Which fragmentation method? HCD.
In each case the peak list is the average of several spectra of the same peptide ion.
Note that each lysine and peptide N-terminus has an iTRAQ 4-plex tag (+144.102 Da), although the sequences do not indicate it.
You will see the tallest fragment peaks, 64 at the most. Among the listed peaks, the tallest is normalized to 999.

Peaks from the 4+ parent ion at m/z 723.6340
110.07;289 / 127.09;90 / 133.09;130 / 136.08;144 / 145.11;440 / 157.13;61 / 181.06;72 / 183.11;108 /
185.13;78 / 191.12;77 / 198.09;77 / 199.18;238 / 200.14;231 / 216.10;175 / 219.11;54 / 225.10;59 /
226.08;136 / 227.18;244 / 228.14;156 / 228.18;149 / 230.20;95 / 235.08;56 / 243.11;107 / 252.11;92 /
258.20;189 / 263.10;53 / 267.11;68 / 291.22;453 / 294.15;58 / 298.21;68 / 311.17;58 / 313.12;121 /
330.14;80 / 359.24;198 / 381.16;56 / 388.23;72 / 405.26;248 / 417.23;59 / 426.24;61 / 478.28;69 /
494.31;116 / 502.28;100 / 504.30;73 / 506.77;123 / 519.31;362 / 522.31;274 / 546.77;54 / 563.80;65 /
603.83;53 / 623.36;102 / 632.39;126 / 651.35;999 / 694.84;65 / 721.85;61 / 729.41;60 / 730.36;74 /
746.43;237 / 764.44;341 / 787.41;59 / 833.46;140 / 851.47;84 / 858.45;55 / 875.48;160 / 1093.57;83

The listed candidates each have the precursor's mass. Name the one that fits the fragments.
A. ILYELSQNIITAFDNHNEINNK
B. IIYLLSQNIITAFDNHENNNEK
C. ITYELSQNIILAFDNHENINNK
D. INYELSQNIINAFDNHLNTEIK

Candidate C: ITYELSQNIILAFDNHENINNK.

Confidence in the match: 99%
Fragment matches:
m/z 110.07: imm H
m/z 136.08: imm Y
m/z 145.11: cleaved tag
m/z 157.13: int LA-28
m/z 185.13: int LA
m/z 191.12: int AF-28
m/z 198.09: int SQ-18
m/z 199.18: int II-28
m/z 200.14: int NI-28
m/z 216.10: int SQ
m/z 219.11: int AF
m/z 227.18: int II
m/z 228.14: int NI
m/z 230.20: a1
m/z 243.11: int QN
m/z 252.11: int NH
m/z 258.20: b1
m/z 263.10: int FD
m/z 267.11: int HE
m/z 291.22: y1
m/z 298.21: int ILA
m/z 330.14: int SQN
m/z 359.24: b2
m/z 381.16: int NHE
m/z 388.23: y2-17
m/z 405.26: y2
m/z 494.31: a3
m/z 502.28: y3-17
m/z 504.30: b3-18
m/z 506.77: y7^2
m/z 519.31: y3
m/z 522.31: b3
m/z 563.80: y8^2
m/z 623.36: a4
m/z 632.39: y4
m/z 651.35: b4
m/z 694.84: y10^2
m/z 721.85: y11-17^2
m/z 729.41: y5-17
m/z 730.36: y11^2
m/z 746.43: y5
m/z 764.44: b5
m/z 833.46: b6-18
m/z 851.47: b6
m/z 858.45: y6-17
m/z 875.48: y6
m/z 1093.57: b8